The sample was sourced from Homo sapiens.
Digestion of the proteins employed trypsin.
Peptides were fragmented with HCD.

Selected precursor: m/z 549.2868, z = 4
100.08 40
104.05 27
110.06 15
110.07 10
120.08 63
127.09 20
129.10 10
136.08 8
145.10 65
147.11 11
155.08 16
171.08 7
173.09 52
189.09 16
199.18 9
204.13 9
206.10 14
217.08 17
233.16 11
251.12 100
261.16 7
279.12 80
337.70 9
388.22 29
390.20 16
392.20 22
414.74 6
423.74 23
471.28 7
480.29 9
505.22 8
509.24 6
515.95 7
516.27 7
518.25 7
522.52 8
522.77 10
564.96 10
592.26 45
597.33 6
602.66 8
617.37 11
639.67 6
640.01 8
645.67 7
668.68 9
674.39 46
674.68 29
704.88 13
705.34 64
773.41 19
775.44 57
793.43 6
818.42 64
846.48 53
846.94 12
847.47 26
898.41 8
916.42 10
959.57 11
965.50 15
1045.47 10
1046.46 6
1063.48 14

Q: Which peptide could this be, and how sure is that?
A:
* ATSEIFHSQSFLATGSNLRK (confidence 99%)

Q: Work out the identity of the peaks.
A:
immonium H 110.07
immonium F 120.08
y1-H2O 129.10
a2 145.10
y1 147.11
b2-H2O 155.08
int(TS-H2O) 171.08
b2 173.09
int(TS) 189.09
int(SE) 217.08
int(IF-CO) 233.16
int(IF) 261.16
y6++ 337.70
y7++ 388.22
y8-H2O++ 414.74
y8++ 423.74
y9-H2O++ 471.28
y9++ 480.29
y14+++ 515.95
y15+++ 564.96
y11++ 597.33
y16+++ 602.66
y5 617.37
y17+++ 645.67
y6 674.39
y18+++ 674.68
y13++ 704.88
y14++ 773.41
y7 775.44
y8 846.48
y15++ 846.94
y9 959.57

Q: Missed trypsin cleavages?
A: Cleavage was missed after R19, for a total of 1.

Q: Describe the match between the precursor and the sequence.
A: The calculated value is m/z 549.2867, and the resulting error is +0.1 ppm.

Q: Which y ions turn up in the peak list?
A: y1, y5, y6, y7, y8, y9, y11, y13, y14, y15, y16, y17 and y18.